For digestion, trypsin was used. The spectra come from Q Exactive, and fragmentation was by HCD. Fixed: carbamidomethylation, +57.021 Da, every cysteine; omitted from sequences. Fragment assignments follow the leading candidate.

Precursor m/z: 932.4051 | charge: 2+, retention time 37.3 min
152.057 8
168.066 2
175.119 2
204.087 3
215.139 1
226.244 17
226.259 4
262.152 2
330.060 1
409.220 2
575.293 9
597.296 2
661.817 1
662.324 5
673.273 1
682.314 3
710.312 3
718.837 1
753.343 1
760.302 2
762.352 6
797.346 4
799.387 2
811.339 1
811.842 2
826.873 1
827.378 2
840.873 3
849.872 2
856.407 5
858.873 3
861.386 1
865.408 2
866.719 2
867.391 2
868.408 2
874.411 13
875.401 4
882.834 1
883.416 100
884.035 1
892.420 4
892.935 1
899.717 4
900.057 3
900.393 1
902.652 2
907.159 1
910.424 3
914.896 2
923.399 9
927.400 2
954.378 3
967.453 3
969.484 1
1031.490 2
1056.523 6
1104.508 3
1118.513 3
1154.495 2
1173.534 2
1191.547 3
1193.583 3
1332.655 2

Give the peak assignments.
p-H3PO4^2 (883.42); y5-H3PO4 (575.29); p-H2O^2 (923.40); y14-H3PO4^2 (762.35); y10-H3PO4 (1056.52); y8-H3PO4 (856.41); y6-H3PO4 (662.32); b8-H2O (892.42); b7 (797.35); b11 (1191.55); b6 (710.31); b10 (1104.51); y8 (954.38); b9 (967.45); b8 (910.42); y11-H3PO4 (1193.58); a6 (682.31); y1 (175.12); y3 (409.22); y15-H3PO4^2 iso1 (827.38); b11-H2O (1173.53); y6 (760.30); y7-H3PO4 (799.39); y11-H3PO4^2 (597.30); y2 (262.15); y10 (1154.50); y14^2 iso1 (811.84); y9-H3PO4 (969.48); y15-H3PO4^2 (826.87); y14^2 (811.34); y5 (673.27); y13-H3PO4^2 (718.84); y12-H3PO4^2 (661.82); a2 (215.14)

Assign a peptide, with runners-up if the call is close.
LESNEHSLGHSPS(+79.97)FSR
Probability correct: 98%

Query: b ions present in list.
b6, b7, b8, b9, b10 and b11.